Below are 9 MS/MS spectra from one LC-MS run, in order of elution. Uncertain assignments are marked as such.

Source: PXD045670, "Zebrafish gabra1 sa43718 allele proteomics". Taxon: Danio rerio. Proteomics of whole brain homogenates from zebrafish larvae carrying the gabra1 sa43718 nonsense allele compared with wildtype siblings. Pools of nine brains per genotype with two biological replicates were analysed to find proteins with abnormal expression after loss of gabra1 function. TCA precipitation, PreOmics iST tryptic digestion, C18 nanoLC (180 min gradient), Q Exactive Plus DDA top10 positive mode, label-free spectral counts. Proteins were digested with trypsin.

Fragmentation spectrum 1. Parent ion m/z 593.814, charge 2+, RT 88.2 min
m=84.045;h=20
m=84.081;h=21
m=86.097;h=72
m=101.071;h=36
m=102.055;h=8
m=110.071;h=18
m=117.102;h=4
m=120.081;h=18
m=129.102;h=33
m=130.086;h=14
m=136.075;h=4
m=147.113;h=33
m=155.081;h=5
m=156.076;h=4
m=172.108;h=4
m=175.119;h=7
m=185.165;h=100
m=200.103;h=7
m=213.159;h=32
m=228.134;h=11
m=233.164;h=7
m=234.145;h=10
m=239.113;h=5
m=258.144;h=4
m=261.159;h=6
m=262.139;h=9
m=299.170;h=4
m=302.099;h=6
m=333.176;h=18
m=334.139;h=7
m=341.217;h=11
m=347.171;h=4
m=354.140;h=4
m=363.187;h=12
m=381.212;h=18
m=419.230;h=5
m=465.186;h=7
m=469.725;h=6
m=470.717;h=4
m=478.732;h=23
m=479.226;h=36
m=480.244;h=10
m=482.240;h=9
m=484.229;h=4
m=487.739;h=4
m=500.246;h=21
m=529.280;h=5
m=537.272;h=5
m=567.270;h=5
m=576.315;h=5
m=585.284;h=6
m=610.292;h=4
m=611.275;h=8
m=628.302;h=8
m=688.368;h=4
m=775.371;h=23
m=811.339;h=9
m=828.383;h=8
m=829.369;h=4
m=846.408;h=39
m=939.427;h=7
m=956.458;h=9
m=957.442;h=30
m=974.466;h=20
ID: LVQAFQHTDK
Confidence in the match: confident, 99%
PTMs: none
Marked peaks:
185.165  a2
86.097  immonium L/I
846.408  y7
101.071  immonium Q
479.226  y8-NH3 2+
129.102  y1-H2O
147.113  y1
213.159  b2
957.442  y8-NH3
775.371  y6
478.732  y8-H2O 2+
500.246  y4
84.081  immonium K-NH3
974.466  y8
84.045  immonium Q-NH3
120.081  immonium F
110.071  immonium H
130.086  y1-NH3
363.187  y3
228.134  internal VQ
341.217  b3
482.240  y4-H2O
262.139  y2
956.458  y8-H2O
628.302  y5
611.275  y5-NH3
200.103  internal QA
537.272  y9 2+
239.113  internal HT
172.108  internal QA-CO
354.140  internal HTD
487.739  y8 2+
610.292  y5-H2O
484.229  internal AFQH
347.171  internal QAF
299.170  internal VQA

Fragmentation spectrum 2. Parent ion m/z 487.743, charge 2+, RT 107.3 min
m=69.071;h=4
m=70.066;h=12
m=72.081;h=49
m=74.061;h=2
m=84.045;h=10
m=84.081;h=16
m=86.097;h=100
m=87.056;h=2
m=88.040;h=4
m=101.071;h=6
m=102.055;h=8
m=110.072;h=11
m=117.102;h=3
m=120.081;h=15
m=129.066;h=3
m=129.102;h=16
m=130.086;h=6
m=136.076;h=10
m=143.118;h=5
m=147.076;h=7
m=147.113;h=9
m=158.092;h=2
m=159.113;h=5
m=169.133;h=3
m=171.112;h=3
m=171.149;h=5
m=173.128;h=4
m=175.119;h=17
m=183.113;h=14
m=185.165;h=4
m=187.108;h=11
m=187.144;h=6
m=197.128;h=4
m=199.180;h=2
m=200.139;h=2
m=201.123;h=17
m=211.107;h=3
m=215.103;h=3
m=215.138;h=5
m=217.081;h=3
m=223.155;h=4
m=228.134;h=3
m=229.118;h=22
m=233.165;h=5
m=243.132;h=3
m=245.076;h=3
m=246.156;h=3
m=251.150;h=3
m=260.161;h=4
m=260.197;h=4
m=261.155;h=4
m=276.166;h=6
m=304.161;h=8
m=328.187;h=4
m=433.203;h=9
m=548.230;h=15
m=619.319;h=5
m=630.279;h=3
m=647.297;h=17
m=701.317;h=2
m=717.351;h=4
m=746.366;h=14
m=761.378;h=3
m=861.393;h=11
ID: IDVVDEER
Confidence in the match: confident, 99%
PTMs: none
Marked peaks:
86.097  immonium L/I
72.081  immonium V
229.118  b2
175.119  y1
201.123  a2
647.297  y5
548.230  y4
746.366  y6
187.108  internal DV-CO
861.393  y7
84.045  immonium E-H2O
433.203  y3
304.161  y2
102.055  immonium E
328.187  b3
88.040  immonium D
215.103  internal DV
245.076  internal DE
217.081  internal DE-CO
211.107  b2-H2O
158.092  y1-NH3

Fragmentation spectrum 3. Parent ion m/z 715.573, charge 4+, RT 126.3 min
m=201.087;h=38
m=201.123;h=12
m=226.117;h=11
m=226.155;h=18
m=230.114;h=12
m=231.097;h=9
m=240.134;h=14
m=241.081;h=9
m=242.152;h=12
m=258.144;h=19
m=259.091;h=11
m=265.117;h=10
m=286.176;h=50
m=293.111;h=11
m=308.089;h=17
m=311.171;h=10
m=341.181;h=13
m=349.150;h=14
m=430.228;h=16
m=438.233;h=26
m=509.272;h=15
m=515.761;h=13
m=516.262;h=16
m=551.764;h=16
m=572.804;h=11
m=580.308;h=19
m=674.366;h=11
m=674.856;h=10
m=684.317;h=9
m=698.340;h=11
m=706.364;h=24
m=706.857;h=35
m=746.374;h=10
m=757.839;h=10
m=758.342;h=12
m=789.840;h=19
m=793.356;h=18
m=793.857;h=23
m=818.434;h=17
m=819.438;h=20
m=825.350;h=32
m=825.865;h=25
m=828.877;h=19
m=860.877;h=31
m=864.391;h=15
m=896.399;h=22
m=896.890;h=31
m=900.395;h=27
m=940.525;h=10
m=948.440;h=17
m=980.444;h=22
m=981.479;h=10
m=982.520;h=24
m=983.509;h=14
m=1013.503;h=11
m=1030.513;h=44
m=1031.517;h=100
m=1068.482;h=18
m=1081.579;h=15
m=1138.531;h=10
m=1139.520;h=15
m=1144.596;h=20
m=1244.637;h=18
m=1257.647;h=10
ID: AEEETPKDPAAAAGM[Oxidation]TREEYEEYQK
Confidence in the match: probable, 90%
PTMs: oxidation on M15
Marked peaks:
201.087  b2
825.350  y13 2+
860.877  y14 2+
900.395  b8
438.233  y3
793.857  b16 2+
896.399  y15 2+
980.444  y17 2+
258.144  y2-NH3
828.877  y14-CH4SO 2+
580.308  internal PKDPAA
789.840  y12 2+
793.356  y13-CH4SO 2+
1068.482  b10
948.440  y17-CH4SO 2+
509.272  internal PKDPA
1139.520  b11
864.391  y15-CH4SO 2+
240.134  internal PAA
341.181  internal PKD
758.342  y12-CH4SO 2+ isotope
311.171  internal PAAA
757.839  y12-CH4SO 2+

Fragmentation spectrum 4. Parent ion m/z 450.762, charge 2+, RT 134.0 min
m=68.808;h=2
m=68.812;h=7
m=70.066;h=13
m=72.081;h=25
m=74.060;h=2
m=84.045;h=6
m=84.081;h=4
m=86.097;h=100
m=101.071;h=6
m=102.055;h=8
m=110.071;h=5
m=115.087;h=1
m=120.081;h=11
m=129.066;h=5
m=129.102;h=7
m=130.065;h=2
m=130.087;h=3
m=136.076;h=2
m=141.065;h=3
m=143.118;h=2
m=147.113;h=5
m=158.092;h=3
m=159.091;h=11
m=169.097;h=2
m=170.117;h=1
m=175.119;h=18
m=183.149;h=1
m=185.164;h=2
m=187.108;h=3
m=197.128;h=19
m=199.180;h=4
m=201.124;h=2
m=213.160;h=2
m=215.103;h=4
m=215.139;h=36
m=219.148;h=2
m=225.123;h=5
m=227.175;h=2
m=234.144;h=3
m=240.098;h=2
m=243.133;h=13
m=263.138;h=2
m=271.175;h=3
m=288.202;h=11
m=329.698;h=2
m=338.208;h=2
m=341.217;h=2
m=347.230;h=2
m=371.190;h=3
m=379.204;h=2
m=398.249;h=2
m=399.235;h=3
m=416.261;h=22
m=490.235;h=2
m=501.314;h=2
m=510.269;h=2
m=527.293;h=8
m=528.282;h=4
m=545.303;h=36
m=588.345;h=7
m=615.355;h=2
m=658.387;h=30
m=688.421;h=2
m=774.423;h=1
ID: ELLEQLR
Confidence in the match: likely, 80%
Not ruled out: ELIEQLR [unlikely, 15%]
The I/L forms fit the peaks equally well.
Marked peaks (best match):
86.097  immonium L/I
545.303  y4
215.139  a2
658.387  y5
416.261  y3
175.119  y1
243.133  b2
288.202  y2
102.055  a1
527.293  y4-H2O
84.045  immonium E-H2O
101.071  immonium Q
225.123  b2-H2O
199.180  internal LL-CO
399.235  y3-NH3
371.190  internal LEQ
271.175  y2-NH3
158.092  y1-NH3
338.208  b3-H2O
329.698  y5 2+
227.175  internal LL
398.249  y3-H2O

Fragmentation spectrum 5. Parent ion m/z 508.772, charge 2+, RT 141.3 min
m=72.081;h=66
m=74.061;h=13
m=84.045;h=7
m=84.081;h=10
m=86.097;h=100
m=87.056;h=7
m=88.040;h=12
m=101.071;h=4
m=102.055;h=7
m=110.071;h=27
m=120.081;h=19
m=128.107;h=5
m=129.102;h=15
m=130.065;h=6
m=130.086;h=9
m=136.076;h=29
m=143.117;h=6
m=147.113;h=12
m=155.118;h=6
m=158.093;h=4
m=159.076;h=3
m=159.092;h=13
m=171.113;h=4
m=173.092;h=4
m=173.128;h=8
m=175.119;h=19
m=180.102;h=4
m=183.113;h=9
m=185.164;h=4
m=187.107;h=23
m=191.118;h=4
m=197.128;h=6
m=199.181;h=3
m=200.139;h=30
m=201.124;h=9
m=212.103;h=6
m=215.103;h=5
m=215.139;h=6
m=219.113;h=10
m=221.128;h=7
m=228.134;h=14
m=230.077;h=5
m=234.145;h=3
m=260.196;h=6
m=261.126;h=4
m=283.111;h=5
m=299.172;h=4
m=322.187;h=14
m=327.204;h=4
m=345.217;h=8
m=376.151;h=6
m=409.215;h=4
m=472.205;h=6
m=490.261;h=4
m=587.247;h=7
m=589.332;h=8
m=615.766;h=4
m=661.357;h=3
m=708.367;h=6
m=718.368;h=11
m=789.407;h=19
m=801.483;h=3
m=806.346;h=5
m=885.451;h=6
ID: NLAEVLSDR
Confidence in the match: confident, 99%
PTMs: none
Marked peaks:
86.097  immonium L/I
72.081  immonium V
200.139  a2
789.407  y7
175.119  y1
228.134  b2
88.040  immonium D
718.368  y6
201.124  internal LS
183.113  internal LS-H2O
589.332  y5
173.128  internal LS-CO
87.056  a1
102.055  immonium E
84.045  immonium E-H2O
490.261  y4
158.093  y1-NH3
299.172  b3

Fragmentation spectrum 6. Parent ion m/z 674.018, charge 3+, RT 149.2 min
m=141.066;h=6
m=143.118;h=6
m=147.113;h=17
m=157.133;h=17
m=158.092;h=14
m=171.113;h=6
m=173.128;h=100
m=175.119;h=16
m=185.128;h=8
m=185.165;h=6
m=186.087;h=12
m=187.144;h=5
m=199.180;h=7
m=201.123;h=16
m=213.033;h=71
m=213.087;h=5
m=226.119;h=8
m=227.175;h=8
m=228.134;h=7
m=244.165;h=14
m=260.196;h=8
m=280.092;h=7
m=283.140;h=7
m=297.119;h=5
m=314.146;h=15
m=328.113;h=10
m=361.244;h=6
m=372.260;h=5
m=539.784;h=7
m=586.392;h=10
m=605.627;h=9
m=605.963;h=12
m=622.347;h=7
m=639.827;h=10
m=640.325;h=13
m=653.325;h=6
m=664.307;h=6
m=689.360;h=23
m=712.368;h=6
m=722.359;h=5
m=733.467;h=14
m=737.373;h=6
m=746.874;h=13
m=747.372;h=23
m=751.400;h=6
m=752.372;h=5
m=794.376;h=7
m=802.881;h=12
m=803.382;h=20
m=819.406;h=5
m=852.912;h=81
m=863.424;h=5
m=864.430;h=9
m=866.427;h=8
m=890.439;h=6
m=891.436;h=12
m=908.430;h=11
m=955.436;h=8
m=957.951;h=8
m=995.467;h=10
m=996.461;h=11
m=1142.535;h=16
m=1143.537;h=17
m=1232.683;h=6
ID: ALQAM[Oxidation]EQGEEALFTIKPK
Confidence in the match: probable, 90%
PTMs: oxidation on M5
Marked peaks:
147.113  y1
157.133  a2
244.165  y2
733.467  y6
586.392  y5
185.128  b2
1232.683  y11
372.260  y3

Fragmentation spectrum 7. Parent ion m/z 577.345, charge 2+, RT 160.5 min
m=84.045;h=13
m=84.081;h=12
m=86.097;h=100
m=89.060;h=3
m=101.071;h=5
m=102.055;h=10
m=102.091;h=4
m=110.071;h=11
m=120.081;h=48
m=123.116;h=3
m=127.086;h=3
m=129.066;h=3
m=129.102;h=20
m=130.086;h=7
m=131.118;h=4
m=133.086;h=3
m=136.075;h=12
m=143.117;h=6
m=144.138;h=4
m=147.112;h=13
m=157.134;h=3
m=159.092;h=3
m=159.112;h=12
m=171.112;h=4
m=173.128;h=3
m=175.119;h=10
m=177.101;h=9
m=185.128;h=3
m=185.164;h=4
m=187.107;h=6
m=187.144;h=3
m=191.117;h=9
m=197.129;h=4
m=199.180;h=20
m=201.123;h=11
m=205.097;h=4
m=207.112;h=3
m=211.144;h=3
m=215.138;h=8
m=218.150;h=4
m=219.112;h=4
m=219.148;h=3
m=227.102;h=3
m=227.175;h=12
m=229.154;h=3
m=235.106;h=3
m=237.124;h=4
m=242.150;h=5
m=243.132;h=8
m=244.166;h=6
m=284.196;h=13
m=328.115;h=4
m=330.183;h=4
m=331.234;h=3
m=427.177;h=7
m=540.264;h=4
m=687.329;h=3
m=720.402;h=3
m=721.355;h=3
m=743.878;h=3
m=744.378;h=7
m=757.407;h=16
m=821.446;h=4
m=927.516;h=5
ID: LIGIPDDVIAK
Confidence in the match: confident, 99%
PTMs: none
Marked peaks:
86.097  immonium L/I
129.102  y1-H2O
199.180  a2
757.407  y7
147.112  y1
284.196  b3
227.175  b2
84.081  immonium K-NH3
201.123  y2-NH3
130.086  y1-NH3
927.516  y9
540.264  internal PDDVI
328.115  internal PDD
218.150  y2
331.234  y3

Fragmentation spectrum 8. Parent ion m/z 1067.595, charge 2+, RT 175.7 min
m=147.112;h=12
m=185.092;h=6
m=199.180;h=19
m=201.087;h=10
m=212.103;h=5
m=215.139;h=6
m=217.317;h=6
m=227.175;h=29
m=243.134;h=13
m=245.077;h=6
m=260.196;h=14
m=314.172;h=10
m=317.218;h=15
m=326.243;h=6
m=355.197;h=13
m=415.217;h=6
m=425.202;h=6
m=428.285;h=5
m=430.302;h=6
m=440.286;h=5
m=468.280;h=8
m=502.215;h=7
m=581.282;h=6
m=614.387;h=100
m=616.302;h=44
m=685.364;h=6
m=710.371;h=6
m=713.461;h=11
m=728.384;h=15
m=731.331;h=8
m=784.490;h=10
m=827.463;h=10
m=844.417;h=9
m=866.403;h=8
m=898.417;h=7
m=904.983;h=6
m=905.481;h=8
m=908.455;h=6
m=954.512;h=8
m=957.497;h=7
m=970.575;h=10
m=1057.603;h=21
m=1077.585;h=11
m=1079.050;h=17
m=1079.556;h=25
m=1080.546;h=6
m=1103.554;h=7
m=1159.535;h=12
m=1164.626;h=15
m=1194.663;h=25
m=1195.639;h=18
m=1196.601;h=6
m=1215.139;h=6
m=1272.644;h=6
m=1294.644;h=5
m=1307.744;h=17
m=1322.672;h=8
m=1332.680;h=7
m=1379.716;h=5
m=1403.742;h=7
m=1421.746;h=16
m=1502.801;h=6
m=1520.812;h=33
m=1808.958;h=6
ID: ILVSAEDVLHSWAVPSLGIK
Confidence in the match: confident, 99%
PTMs: none
Marked peaks:
614.387  y6
1520.812  b14
227.175  b2
1194.663  y11
1057.603  y10
199.180  a2
1307.744  y12
1421.746  b13
728.384  b7
1164.626  b11
317.218  y3
260.196  y2
355.197  internal AVPS
147.112  y1
1077.585  b10
713.461  y7
201.087  internal AE
970.575  y9
784.490  y8
468.280  internal PSLGI
905.481  y17 2+ isotope
954.512  y18 2+
1403.742  b13-H2O
1332.680  b12-H2O
710.371  b7-H2O
430.302  y4
326.243  b3
245.077  internal ED
185.092  internal PS
904.983  y17 2+
1502.801  b14-H2O
1808.958  y17

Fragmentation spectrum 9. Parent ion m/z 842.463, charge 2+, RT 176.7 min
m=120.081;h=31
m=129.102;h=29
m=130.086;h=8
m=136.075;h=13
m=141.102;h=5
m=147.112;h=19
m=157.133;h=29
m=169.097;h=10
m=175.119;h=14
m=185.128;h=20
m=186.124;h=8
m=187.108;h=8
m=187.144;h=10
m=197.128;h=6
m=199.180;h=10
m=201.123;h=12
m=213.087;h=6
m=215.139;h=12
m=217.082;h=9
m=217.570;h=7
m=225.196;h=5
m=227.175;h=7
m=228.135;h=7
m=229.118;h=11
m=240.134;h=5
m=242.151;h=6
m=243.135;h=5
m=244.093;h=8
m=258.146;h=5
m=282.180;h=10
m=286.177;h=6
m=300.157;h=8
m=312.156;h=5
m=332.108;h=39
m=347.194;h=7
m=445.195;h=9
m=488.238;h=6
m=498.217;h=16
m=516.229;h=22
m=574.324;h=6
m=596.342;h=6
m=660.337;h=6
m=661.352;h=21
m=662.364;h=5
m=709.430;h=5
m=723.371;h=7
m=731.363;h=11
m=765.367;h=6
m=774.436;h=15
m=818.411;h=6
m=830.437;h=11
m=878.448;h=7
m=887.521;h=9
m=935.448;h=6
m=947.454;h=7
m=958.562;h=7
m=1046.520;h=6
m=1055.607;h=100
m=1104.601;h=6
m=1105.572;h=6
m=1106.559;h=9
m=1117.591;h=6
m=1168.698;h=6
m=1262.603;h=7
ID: AITDDLPALLSNLAEK
Confidence in the match: confident, 99%
PTMs: none
Marked peaks:
1055.607  y10
332.108  internal TDD
157.133  a2
129.102  y1-H2O
516.229  b5
661.352  y6
185.128  b2
147.112  y1
498.217  b5-H2O
774.436  y7
215.139  internal IT
201.123  internal LS
229.118  internal DL
169.097  internal PA
282.180  internal LPA
187.144  internal IT-CO
199.180  internal LL-CO
887.521  y8
445.195  internal ITDD
217.082  internal TD
130.086  y1-NH3
227.175  internal LL
347.194  y3
958.562  y9
228.135  internal NL
286.177  b3
596.342  internal PALLSN
488.238  a5
574.324  y5
197.128  internal IT-H2O
1168.698  y11
258.146  y2-H2O
141.102  internal PA-CO